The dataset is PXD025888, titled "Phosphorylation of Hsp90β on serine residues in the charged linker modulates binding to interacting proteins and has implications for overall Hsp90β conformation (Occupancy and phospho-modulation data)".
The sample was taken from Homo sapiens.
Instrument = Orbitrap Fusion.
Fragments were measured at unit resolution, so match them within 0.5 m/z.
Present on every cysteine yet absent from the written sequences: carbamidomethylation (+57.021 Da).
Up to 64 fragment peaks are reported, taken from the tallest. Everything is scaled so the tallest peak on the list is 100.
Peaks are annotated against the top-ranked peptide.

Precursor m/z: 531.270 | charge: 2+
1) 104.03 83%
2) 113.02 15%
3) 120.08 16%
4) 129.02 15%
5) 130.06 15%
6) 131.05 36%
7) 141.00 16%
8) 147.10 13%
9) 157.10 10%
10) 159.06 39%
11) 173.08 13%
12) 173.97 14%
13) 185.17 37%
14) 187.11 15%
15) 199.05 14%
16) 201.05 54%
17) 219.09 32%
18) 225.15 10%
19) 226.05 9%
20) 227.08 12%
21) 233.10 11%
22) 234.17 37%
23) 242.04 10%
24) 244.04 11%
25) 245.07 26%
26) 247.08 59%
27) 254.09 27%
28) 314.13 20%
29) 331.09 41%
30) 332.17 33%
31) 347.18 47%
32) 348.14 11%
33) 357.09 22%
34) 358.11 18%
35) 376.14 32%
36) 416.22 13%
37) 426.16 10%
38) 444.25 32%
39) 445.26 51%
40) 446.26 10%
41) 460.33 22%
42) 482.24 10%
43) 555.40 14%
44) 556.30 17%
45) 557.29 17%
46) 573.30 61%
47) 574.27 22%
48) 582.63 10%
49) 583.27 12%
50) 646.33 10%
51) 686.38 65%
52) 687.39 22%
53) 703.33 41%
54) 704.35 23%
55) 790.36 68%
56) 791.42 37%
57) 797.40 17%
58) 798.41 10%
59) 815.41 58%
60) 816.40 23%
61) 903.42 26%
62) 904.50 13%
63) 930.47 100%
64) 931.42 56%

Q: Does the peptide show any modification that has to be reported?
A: Yes. Modification(s): a heavy SILAC label on R8.

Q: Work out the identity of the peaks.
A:
| m/z | ion |
|---|---|
| 185.17 | y1 +R(+10) |
| 445.26 | y3 +LF |
| 573.30 | y4 +Q |
| 686.38 | y5 +L |
| 815.41 | y6 +E |
| 930.47 | y7 +D |
| 247.08 | b2 +MD |
| 376.14 | b3 +E |
| 314.13 | y2-H2O |
| 556.30 | y4-NH3 |
| 797.40 | y6-H2O |
| 219.09 | a2 |
| 120.08 | Imm-F |
| 446.26 | y3 isotope |
| 574.27 | y4 isotope |
| 687.39 | y5 isotope |
| 816.40 | y6 isotope |
| 931.42 | y7 isotope |

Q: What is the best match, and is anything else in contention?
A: MDELQLFR(+10)
Est. probability: 99%

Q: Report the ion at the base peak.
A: m/z: 930.47 | Ion: y7 | Description: the last 7 residues (DELQLFR), charge 1+

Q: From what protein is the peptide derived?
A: Transitional endoplasmic reticulum ATPase (VCP, P55072), residues 46 to 53.

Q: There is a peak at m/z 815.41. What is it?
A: It is y6 at m/z 815.41: the last 6 residues (ELQLFR), charge 1+.

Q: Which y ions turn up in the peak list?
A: y1, y3, y4, y5, y6 and y7.